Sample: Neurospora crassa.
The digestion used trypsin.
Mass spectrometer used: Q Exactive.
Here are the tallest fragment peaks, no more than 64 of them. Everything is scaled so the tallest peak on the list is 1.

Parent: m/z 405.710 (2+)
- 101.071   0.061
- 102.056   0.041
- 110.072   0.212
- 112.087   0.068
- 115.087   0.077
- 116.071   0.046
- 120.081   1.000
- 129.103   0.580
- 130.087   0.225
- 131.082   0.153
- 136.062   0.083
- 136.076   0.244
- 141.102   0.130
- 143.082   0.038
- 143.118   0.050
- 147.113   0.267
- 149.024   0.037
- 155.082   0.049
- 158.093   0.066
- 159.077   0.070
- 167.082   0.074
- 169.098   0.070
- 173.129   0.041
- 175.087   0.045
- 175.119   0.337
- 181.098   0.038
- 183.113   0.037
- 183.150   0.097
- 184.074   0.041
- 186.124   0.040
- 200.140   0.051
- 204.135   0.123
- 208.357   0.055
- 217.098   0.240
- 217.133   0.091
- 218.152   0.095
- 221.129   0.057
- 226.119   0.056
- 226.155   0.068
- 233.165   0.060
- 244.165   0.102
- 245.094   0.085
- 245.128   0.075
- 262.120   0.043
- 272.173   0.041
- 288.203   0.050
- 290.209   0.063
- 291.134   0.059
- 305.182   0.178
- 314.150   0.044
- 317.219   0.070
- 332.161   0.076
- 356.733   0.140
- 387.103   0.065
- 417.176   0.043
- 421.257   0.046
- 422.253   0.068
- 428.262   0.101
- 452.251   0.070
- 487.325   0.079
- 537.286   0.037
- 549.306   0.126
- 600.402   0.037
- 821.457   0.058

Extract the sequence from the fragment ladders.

Since the precursor at m/z 405.710 has charge 2+, its neutral mass is 809.405 Da.

Stepping through the y ions from the C-terminus, beginning from water plus a proton (19.018):
y1 147.113: +128.095 = K
y2 218.152: +71.039 = A
y3 305.182: +87.030 = S
y4 452.251: +147.069 = F
y5 549.306: +97.055 = P
Whole peptide (MH+) minus the last y ion: 261.11 = possibly F + N (order not shown)

That gives {261.11}PFSAK; these steps do not settle the rest.

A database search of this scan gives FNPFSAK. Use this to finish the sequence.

261.11 = FN (calculated 261.111)
Its calculated mass is 809.407 Da, and the precursor gives 809.405.

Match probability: 99%
Fragment ions:
imm. F: 120.081
y1-18: 129.103
y1-17: 130.087
y1: 147.113
y2-18: 200.140
y2: 218.152
b2-17: 245.094
b2: 262.120
y3: 305.182
PFS-18 internal: 314.150
PFS internal: 332.161
y4: 452.251
y5: 549.306